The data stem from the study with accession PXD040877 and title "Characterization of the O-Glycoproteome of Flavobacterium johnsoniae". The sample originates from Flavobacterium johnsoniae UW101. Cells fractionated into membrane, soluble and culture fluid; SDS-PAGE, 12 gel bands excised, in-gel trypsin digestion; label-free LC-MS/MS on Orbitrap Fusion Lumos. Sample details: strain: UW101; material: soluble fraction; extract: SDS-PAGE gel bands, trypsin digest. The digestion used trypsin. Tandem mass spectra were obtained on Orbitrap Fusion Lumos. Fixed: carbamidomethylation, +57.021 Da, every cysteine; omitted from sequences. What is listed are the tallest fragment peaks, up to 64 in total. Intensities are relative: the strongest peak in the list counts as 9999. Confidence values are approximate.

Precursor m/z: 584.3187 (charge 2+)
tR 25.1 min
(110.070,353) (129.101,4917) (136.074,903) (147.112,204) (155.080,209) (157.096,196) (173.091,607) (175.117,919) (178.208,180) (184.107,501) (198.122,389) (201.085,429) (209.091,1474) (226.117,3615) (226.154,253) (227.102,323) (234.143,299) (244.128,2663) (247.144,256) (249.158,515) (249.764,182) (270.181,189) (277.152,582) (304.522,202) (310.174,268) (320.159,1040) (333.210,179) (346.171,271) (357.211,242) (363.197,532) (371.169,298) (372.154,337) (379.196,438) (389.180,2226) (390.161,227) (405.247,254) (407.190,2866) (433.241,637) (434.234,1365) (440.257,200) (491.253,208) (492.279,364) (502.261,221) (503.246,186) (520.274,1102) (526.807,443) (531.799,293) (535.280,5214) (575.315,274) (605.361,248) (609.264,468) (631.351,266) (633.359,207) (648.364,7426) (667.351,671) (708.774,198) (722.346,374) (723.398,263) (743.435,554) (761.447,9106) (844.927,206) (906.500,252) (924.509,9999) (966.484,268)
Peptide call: DKYLLTASTR [99%]
Elemental formula: C51H86N14O17; Calculated mass: 1166.6295 Da; Precursor error: -5.7 ppm; Bond coverage: 8 of 9; Source protein: SusC-like TonB-dependent receptor (Fjoh_4255, A5FC08); Protein's organism: Flavobacterium johnsoniae; Neutral mass: 1166.623 Da; Residues whose order the peaks leave open: S8-T9
What each peak is:
- 136.07: Imm-Y
- 155.08: internal-TA-H2O
- 173.09: internal-TA
- 175.12: y1
- 226.12: b2-H2O
- 227.10: b2-NH3
- 244.13: b2
- 249.16: internal-YL-CO
- 277.15: internal-YL
- 346.17: y3-NH3
- 363.20: y3
- 379.20: a3
- 389.18: b3-H2O
- 390.16: b3-NH3
- 405.25: internal-KYL
- 407.19: b3
- 434.23: y4
- 492.28: a4
- 502.26: b4-H2O
- 503.25: b4-NH3
- 520.27: b4
- 526.81: y9++
- 535.28: y5
- 575.32: precursor-H2O++
- 605.36: a5
- 633.36: b5
- 648.36: y6
- 743.44: y7-H2O
- 761.45: y7
- 906.50: y8-H2O
- 924.51: y8